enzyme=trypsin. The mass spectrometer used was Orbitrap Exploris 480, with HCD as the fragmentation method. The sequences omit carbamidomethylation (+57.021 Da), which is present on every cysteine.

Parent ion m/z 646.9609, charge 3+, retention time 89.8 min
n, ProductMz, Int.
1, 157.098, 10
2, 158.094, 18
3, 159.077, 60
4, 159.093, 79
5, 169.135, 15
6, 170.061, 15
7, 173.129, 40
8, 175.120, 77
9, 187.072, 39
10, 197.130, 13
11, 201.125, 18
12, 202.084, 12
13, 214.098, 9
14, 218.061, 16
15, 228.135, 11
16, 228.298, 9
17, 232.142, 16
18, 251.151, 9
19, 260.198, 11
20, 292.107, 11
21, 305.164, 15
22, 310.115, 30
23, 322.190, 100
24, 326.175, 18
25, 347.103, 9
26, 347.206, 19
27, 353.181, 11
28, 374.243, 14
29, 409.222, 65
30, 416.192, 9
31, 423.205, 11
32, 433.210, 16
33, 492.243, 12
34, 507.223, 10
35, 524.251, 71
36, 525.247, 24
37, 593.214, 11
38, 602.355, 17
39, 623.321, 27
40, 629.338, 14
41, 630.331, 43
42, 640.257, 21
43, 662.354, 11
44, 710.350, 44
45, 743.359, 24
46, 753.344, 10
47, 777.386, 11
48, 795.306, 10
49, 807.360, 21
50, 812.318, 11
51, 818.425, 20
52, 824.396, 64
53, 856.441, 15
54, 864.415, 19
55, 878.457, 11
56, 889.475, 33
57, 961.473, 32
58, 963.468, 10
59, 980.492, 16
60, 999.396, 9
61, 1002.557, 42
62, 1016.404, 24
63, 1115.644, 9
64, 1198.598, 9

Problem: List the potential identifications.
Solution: WNGDHMAFGVNSVDSFR
Est. probability: 0.99

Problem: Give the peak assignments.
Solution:
ion	m/z
GV internal	157.10
y1-NH3	158.09
imm W	159.09
y1	175.12
NS internal	202.08
y2-NH3	305.16
GDH internal	310.12
y2	322.19
y3	409.22
y4-NH3	507.22
y4	524.25
b5-NH3	593.21
y5	623.32
y6	710.35
y7-NH3	807.36
b7	812.32
y7	824.40
y9-NH3	963.47
y9	980.49
b9-NH3	999.40
b9	1016.40
y11	1198.60

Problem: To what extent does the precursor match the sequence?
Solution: The deviation from the calculated m/z of 646.9566 is +6.7 ppm.